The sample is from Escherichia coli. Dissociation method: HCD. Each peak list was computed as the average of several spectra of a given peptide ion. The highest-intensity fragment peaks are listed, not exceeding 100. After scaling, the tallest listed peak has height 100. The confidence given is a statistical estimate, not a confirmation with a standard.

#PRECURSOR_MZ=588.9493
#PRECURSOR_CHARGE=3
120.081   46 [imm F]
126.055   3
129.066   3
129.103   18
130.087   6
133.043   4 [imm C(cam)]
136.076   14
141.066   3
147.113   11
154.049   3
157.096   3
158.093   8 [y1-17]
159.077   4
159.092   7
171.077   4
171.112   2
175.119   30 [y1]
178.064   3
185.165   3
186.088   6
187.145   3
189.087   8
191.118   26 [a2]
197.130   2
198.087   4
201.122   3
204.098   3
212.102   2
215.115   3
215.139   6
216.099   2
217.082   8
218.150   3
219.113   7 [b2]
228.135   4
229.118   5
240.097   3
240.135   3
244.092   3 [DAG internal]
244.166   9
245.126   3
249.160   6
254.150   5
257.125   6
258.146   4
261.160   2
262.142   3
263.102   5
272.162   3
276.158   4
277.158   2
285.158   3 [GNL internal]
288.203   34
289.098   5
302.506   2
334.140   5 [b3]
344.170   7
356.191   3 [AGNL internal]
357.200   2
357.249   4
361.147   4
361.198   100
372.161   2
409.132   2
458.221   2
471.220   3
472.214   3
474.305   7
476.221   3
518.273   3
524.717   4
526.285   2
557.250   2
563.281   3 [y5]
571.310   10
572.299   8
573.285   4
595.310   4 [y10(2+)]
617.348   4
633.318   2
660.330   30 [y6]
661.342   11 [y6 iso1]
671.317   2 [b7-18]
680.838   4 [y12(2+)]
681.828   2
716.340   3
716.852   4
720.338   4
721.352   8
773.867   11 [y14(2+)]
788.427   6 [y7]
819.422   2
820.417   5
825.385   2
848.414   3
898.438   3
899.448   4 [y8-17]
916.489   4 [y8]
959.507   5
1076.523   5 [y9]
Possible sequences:
* AFDAGNLC[+57.0215]QKPGETTR 99%
Mods: carbamidomethylation on C8
Cleavages seen: 10 of 15
Order not shown by the fragments: A1-F2, G5-N6, G12-T15